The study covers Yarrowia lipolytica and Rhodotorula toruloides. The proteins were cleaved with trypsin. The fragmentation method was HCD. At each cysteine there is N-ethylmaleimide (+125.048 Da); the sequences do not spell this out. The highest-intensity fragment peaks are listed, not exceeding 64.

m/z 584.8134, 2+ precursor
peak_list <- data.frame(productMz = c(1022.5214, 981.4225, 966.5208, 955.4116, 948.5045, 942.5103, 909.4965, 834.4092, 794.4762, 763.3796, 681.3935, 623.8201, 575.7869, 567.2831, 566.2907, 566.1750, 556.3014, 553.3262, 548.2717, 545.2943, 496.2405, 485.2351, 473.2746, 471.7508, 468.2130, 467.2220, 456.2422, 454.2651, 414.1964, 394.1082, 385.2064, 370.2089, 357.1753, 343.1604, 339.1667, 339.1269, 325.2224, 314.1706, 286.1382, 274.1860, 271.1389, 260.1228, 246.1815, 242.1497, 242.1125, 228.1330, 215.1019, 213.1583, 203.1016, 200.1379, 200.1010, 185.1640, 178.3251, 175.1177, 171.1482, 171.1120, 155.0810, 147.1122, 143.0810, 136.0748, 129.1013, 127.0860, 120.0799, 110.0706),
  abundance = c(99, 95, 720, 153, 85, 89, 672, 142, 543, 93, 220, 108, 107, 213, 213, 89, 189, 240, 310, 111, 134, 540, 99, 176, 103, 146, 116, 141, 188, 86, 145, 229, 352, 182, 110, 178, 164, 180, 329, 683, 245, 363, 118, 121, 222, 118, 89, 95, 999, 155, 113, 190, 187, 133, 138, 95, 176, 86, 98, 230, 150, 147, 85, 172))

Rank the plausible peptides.
KPVEVQLDGPS (prob. 99%)

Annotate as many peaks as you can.
  203.10 y2
  966.52 b9
  909.50 b8
  794.48 b7
  260.12 y3
  357.18 internal EVQ
  286.14 internal LDG
  553.33 b5
  242.11 y3-H2O
  681.39 b6
  414.20 internal QLDG
  325.22 b3
  454.27 b4
  456.24 internal VEVQ
  339.17 internal EVQ-H2O
  1022.52 y10-H2O
  948.50 b9-H2O

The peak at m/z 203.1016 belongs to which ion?
The identity of the m/z 203.1016 peak is y2: the last 2 residues (PS), charge 1+.